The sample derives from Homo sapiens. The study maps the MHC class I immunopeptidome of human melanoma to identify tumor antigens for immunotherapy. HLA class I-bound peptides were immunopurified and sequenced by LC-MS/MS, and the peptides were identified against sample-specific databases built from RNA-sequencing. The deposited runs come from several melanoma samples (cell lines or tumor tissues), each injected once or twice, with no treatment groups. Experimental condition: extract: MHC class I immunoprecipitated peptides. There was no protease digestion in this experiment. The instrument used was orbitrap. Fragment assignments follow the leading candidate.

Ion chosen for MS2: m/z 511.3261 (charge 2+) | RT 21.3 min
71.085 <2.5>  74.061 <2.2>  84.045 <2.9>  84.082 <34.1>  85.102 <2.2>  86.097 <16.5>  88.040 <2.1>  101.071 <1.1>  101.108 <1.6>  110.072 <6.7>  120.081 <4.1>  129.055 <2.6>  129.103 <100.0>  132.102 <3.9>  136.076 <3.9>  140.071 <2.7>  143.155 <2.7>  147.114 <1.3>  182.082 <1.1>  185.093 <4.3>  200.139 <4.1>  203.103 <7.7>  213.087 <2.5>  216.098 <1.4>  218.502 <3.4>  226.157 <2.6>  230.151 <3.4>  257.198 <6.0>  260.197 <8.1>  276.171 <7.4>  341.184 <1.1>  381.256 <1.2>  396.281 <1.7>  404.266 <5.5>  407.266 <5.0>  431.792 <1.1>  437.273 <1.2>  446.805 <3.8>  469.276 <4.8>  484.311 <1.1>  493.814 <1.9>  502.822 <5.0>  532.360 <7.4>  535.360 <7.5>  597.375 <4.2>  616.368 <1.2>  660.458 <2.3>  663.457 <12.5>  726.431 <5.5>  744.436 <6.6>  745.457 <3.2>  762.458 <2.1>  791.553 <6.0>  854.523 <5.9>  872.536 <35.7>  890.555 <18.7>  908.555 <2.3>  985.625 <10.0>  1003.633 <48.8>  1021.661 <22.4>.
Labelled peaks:
y1 +L: 132.102
y2 +K: 260.197
y3 +F: 407.266
y4 +K: 535.360
y5 +K: 663.457
y6 +K: 791.553
y6²⁺: 396.281
y7²⁺ +T: 446.805
b6: 762.458
b7 +K: 890.555
b2-H2O: 213.087
b3-H2O: 341.184
b4-H2O: 469.276
b5-H2O: 597.375
b6-H2O: 744.436
b7-H2O: 872.536
a2: 203.103
internal-KKF: 404.266
internal-KKKF: 532.360
Imm-T: 74.061
Imm-E-H2O: 84.045
Imm-K-NH3: 84.082
Imm-L/I: 86.097
Imm-K: 101.108
Imm-F: 120.081
Interpretation: ETKKKFKL, almost certain
Theoretical neutral mass: 1020.6332 Da | Precursor error: +4.4 ppm | Cleavages seen: 7 of 7